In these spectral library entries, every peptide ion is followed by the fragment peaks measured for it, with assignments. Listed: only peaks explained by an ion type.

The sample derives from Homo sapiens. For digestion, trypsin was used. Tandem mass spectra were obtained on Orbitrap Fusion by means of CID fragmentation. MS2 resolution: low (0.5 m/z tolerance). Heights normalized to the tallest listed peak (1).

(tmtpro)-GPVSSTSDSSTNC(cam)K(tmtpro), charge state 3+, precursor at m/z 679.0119
646.93/1.000 b(11)-H2O^2
792.96/0.901 b(13)^2
451.40/0.819 y(1)
611.36/0.540 y(2)
561.76/0.393 b(9)^2
725.41/0.322 y(3)
596.44/0.316 b(10)-H2O^2
558.40/0.241 b(3)
457.39/0.196 y(5)^2
452.23/0.165 y(1) 13C
826.40/0.138 y(4)
1122.63/0.129 b(9)
413.77/0.126 y(4)^2
833.62/0.125 b(6)
913.48/0.116 y(5)
552.88/0.116 b(9)-H2O^2
612.44/0.114 y(2) 13C
ID confidence: 99%

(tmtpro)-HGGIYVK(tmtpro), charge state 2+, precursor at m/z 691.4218
682.57/1.000 precursor-H2O^2
451.36/0.671 y(1)
940.62/0.638 y(6)
713.45/0.446 y(3)
931.51/0.383 b(6)
669.47/0.370 b(4)
442.31/0.356 b(1)
941.57/0.313 y(6) 13C
832.58/0.311 b(5)
499.40/0.291 b(2)
550.44/0.239 y(2)
883.64/0.220 y(5)
932.52/0.218 b(6) 13C
414.24/0.208 a(1)
641.42/0.138 a(4)
556.37/0.135 b(3)
670.51/0.117 b(4) 13C
443.27/0.110 b(1) 13C
ID confidence: 99%

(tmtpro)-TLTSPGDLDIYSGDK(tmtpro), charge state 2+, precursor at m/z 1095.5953
1483.89/1.000 y(11)
976.62/0.591 b(7)
1214.71/0.540 y(8)
873.52/0.469 y(5)
1204.76/0.452 b(9)
986.58/0.428 y(6)
1739.93/0.417 b(14)
707.47/0.347 b(4)
1317.83/0.345 b(10)
1086.76/0.342 precursor-H2O^2
710.44/0.300 y(4)
451.34/0.270 y(1)
1484.98/0.211 y(11) 13C
1741.01/0.199 b(14) 13C
620.39/0.174 b(3)
1215.73/0.162 y(8) 13C
1480.94/0.160 b(11)
ID confidence: 99%

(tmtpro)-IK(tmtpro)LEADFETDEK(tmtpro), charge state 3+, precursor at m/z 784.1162
639.97/1.000 b(6)^2
886.04/0.498 b(10)^2
451.35/0.372 y(1)
713.55/0.297 b(7)^2
796.51/0.280 y(4)
580.45/0.257 y(2)
1072.53/0.236 y(6)
546.98/0.235 b(4)^2
1073.64/0.205 y(6) 13C
828.76/0.184 b(9)^2
582.59/0.180 b(5)^2
ID confidence: 99%